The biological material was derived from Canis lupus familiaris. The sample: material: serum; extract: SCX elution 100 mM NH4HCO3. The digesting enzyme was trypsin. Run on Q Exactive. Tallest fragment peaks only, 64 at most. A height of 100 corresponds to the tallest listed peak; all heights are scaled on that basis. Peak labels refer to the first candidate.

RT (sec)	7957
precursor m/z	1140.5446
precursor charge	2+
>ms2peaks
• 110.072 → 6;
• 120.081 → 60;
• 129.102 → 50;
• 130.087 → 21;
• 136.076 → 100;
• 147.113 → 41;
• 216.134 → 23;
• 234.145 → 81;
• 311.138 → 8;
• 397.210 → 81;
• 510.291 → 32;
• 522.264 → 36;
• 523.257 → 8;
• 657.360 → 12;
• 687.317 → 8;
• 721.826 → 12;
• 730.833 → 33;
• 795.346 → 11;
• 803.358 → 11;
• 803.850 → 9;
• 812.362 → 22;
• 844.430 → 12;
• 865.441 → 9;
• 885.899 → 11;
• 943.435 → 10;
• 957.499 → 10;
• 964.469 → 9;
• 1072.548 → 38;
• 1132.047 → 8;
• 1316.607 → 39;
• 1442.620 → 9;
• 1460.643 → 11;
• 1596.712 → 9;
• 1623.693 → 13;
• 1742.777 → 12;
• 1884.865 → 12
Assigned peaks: y1 +K = 147.11 | y2 +S = 234.15 | y3 +Y = 397.21 | y4 +L = 510.29 | y5 +F = 657.36 | y8 +GSY = 964.47 | b4 = 522.26 | b7 +PPQ = 844.43 | b8 +L = 957.50 | b9 +D = 1072.55 | b11 +ED = 1316.61 | b12++ +G = 687.32 | b13 +S = 1460.64 | b13++ = 730.83 | b14++ +Y = 812.36 | b15++ +F = 885.90 | y1-H2O = 129.10 | y1-NH3 = 130.09 | y2-H2O = 216.13 | b13-H2O++ = 721.83 | b14-H2O++ = 803.36 | b14-NH3++ = 803.85 | parent-NH3++ = 1132.05 | YF internal = 311.14 | immonium F = 120.08 | immonium Y = 136.08
Rank 1: YRTTPPQLDEDGSYFLYSK 0.99
Mods: none | Calculated monoisotopic mass: 2279.0746 Da | Matched intensity: 89% | Backbone bonds with an ion: 12 of 18 | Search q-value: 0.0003 | Observed mass: 2279.075 Da